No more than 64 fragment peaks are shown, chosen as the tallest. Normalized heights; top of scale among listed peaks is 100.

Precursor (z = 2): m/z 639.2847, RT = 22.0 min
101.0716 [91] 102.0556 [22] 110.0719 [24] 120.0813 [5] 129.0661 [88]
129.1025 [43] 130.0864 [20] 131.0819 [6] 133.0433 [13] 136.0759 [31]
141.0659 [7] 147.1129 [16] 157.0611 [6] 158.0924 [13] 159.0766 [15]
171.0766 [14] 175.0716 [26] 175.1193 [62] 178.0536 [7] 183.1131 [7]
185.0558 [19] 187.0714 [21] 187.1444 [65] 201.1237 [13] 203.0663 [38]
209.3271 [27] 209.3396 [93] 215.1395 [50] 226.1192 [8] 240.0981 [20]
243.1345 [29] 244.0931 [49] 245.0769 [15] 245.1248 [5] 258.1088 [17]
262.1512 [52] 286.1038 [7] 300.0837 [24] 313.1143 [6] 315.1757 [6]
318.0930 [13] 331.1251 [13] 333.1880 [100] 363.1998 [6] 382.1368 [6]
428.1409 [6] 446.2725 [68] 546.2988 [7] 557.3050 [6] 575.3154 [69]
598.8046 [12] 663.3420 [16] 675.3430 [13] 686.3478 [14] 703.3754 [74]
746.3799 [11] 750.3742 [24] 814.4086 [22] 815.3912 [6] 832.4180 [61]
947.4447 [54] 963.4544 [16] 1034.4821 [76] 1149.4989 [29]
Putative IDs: {"GADSDEQEIASR": "confident, 99%"}
Calculated mass: 1276.5531 Da
Error: +1.3 ppm
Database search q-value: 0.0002
Matched peaks: a2 (101.07), imm. E (102.06), b2 (129.07), internal AS-CO (131.08), internal AS-H2O (141.07), y1-NH3 (158.09), internal AS (159.08), internal DS-CO (175.07), y1 (175.12), internal DS-H2O (185.06), internal AD (187.07), internal DS (203.07), internal EI-CO (215.14), internal EQ-H2O (240.10), internal EI (243.13), b3 (244.09), internal DE (245.08), y2-NH3 (245.12), internal EQ (258.11), y2 (262.15), internal DSD-H2O (300.08), b4-H2O (313.11), y3-H2O (315.18), internal DSD (318.09), b4 (331.13), y3 (333.19), b5-H2O (428.14), y4 (446.27), y5-H2O (557.31), y5 (575.32), y6-NH3 (686.35), y6 (703.38), y7-H2O (814.41), y7-NH3 (815.39), y7 (832.42), y8 (947.44), y9 (1034.48), y10 (1149.50)

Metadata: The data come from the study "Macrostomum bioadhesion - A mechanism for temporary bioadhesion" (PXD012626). This sample is of Macrostomum lignano origin. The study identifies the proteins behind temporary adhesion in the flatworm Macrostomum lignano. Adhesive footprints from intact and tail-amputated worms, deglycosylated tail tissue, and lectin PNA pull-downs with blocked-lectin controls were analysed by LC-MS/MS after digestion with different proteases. The sample: strain: DV1; material: tail tissue; extract: deglycosylated. Protease: trypsin. Data were collected with HCD fragmentation on Q Exactive.